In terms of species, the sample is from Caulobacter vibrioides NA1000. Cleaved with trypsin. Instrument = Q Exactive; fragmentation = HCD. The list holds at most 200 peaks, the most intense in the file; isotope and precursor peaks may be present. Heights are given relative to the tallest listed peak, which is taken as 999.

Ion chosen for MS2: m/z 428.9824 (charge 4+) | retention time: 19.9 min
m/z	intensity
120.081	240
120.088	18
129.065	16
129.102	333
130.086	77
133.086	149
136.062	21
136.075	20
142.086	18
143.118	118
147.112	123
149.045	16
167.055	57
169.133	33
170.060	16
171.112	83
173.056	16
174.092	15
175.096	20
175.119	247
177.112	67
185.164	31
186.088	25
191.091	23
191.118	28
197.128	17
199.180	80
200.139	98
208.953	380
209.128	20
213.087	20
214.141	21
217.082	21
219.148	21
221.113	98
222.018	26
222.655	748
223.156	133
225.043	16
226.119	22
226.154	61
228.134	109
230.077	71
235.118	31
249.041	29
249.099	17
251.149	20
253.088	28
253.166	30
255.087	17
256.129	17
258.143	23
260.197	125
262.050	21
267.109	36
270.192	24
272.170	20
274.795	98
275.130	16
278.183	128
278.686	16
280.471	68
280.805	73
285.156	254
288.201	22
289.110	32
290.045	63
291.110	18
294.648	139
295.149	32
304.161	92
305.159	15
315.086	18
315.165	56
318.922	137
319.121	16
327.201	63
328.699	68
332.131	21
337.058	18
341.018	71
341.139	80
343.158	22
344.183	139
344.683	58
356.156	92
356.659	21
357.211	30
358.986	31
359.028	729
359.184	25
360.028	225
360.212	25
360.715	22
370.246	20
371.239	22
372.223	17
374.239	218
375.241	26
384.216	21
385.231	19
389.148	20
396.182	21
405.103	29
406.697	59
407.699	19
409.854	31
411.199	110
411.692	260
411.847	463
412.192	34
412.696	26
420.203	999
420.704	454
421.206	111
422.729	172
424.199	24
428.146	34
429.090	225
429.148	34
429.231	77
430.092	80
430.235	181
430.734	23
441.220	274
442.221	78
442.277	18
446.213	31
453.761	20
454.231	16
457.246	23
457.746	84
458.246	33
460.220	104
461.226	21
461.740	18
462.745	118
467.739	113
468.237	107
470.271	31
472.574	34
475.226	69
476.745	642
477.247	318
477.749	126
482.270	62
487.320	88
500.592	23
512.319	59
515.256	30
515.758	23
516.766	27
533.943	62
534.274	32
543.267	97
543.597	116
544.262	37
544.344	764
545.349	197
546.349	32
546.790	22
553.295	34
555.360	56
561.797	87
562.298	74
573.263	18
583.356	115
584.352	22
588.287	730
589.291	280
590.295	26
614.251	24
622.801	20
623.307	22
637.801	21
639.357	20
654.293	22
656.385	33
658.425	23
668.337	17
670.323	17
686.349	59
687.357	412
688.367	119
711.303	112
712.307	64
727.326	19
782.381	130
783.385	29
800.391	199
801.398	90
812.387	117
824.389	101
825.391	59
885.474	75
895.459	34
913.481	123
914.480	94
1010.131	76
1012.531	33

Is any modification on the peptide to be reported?
No modifications to list.

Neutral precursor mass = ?
Subtract 1.00728 from the m/z and multiply the result by 4: 1711.900 Da.

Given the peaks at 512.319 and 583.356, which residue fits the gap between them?
Gap: 71.037 | Match: alanine (A) | Residue mass: 71.037

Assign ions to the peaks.
120.081 [F immonium]; 175.119 [y1]; 199.180 [a2]; 221.113 [y3(2+)]; 228.134 [GGL internal]; 230.077 [DGG internal]; 294.648 [y4(2+)]; 295.149 [y4(2+) 13C]; 304.161 [y2]; 327.201 [GGLV internal]; 343.158 [DGGL internal]; 344.183 [y5(2+)]; 344.683 [y5(2+) 13C]; 441.220 [y3]; 442.221 [y3 13C]; 457.746 [y8(2+)]; 458.246 [y8(2+) 13C]; 470.271 [LREA internal]; 512.319 [b4]; 515.256 [y9(2+)]; 515.758 [y9(2+) 13C]; 533.943 [y14(3+)]; 534.274 [y14(3+) 13C]; 555.360 [a5]; 583.356 [b5]; 588.287 [y4]; 589.291 [y4 13C]; 590.295 [y4 13C2]; 670.323 [y5-17]; 687.357 [y5]; 885.474 [a9]; 895.459 [b9-18]; 913.481 [b9]; 914.480 [b9 13C]

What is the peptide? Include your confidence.
ILREATDGGLVFHER [almost certain]